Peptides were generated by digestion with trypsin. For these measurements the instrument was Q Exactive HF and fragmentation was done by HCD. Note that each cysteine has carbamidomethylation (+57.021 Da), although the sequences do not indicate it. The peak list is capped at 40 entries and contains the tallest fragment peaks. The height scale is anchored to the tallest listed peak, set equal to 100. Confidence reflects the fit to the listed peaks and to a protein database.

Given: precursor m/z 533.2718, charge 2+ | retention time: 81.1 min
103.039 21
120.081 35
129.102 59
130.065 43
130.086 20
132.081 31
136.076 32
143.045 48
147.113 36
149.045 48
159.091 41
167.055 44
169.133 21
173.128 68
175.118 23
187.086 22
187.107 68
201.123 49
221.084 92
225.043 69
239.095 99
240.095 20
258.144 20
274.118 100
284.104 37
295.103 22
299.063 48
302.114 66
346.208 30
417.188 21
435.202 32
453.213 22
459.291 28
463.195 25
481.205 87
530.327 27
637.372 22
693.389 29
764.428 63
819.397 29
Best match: DWAYALAQK
Assignment confidence: very high
Alternative assignments: -
Elemental formula: C50H72N12O14 | Monoisotopic mass: 1064.5291 Da | Precursor error: -0.0 ppm | Intensity explained: 35% | Neutral mass: 1064.529 Da | Stretches of unproven order: D1-W2, A7-Q8
Labelled peaks: [(147.113, "y1"), (346.208, "y3"), (459.291, "y4"), (530.327, "y5"), (693.389, "y6"), (764.428, "y7"), (302.114, "b2"), (129.102, "y1-H2O"), (130.086, "y1-NH3"), (258.144, "y2-NH3"), (284.104, "b2-H2O"), (274.118, "a2"), (136.076, "immonium Y"), (159.091, "immonium W")]